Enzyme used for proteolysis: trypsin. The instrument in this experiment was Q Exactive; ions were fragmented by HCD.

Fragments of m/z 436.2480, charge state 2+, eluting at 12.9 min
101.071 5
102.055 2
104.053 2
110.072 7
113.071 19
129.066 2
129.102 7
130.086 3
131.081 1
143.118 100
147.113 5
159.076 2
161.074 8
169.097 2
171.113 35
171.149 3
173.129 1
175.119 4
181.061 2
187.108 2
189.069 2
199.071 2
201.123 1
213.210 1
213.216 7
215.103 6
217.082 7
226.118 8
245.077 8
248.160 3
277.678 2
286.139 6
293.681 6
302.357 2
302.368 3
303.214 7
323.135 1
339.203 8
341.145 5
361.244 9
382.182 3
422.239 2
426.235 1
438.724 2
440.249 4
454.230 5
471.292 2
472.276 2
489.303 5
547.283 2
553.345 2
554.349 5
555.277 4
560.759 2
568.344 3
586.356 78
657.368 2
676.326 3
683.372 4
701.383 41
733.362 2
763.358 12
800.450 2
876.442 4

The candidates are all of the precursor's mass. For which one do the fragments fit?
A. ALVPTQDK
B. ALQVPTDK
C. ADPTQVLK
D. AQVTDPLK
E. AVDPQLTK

(E)
Matched b and y ions per candidate: 2 for A, 2 for B, 2 for C, 3 for D and 10 for E.

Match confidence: 0.99
Peak annotations: imm. Q 101.071, y1-H2O 129.102, y1-NH3 130.086, a2 143.118, y1 147.113, b2 171.113, internal VD-CO 187.108, internal VD 215.103, internal PQ 226.118, y2 248.160, b3 286.139, y5^2+ 293.681, internal PQL 339.203, internal DPQ 341.145, y3 361.244, internal PQLT 440.249, internal DPQL 454.230, y4-H2O 471.292, y4-NH3 472.276, y4 489.303, y5-H2O 568.344, y5 586.356, y6-H2O 683.372, y6 701.383, y7 800.450